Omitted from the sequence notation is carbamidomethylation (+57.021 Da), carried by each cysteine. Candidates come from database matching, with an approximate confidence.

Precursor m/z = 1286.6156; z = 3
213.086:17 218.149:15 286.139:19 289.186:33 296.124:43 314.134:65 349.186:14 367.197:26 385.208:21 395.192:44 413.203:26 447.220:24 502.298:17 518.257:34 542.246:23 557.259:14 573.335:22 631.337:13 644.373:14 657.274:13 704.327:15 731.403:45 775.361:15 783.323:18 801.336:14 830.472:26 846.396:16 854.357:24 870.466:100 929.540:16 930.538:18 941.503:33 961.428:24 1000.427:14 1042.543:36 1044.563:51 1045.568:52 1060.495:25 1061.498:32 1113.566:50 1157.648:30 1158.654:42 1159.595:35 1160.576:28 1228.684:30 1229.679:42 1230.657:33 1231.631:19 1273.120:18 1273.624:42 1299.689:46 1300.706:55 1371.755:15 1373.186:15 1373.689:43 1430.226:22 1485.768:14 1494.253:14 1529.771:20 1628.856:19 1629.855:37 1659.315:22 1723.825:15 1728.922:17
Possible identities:
#1 [Delta:H(2)C(2)]-EGTVEDGSAQITVSASAESDEIKDLWATAPAAIAGQDK (prob. 40%)
Measured neutral mass: 3856.825 Da
Fragment annotation: y9 870.466 | b3 314.134 | y13 1299.689 | b4-H2O 395.192 | b3-H2O 296.124 | y27²⁺ M+1 1373.689 | y25²⁺ M+1 1273.624 | y11 1042.543 | y5 518.257 | y10 941.503 | b4 413.203 | b9-H2O 854.357 | y4 447.220 | b5 542.246 | a4 385.208 | a3 286.139 | b8-H2O 783.323 | y25²⁺ 1273.120 | b2 213.086 | y27²⁺ 1373.186 | b8 801.336 | b10 1000.427 | b6 657.274 | y6 631.337

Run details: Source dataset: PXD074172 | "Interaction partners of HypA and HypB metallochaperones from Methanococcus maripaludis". The material is from Methanococcus maripaludis. Experimental condition: material: Strep-Tactin affinity-purified protein complexes. Digest: trypsin. Tandem mass spectra were obtained on Orbitrap Fusion Lumos.